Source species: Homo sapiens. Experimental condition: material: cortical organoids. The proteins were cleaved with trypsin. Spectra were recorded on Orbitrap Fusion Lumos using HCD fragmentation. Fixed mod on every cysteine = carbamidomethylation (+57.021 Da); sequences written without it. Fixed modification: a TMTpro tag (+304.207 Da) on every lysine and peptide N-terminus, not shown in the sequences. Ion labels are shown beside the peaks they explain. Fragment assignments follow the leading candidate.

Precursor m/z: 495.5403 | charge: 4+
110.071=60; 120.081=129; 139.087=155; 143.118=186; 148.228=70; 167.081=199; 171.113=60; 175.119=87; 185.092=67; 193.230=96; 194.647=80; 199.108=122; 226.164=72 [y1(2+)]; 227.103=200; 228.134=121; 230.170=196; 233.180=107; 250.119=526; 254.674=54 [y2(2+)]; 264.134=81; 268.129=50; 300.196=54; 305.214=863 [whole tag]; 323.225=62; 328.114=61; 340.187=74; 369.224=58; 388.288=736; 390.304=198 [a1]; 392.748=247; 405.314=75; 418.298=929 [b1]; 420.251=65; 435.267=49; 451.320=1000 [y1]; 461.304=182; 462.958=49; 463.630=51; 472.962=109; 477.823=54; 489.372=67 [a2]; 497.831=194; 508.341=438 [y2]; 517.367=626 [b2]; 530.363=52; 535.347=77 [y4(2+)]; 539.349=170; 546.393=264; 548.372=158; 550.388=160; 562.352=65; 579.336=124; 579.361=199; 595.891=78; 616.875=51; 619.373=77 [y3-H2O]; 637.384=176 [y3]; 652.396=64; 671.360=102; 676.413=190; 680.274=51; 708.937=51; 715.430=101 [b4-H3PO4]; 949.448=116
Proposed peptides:
- LVES[Phospho]PKEGK, 99%
Mods: phosphorylation on S4
Molecular formula: C67[13C]21H151N14[15N]6O27P
Theoretical neutral mass: 1978.1322 Da
Precursor error: -0.0 ppm
Matched intensity: 41%
Cleavages seen: 6 of 8
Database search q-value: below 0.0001
Protein match: Cyclin-L2 (CCNL2, Q96S94)
Species: Homo sapiens
Order taken from the database: E3-P5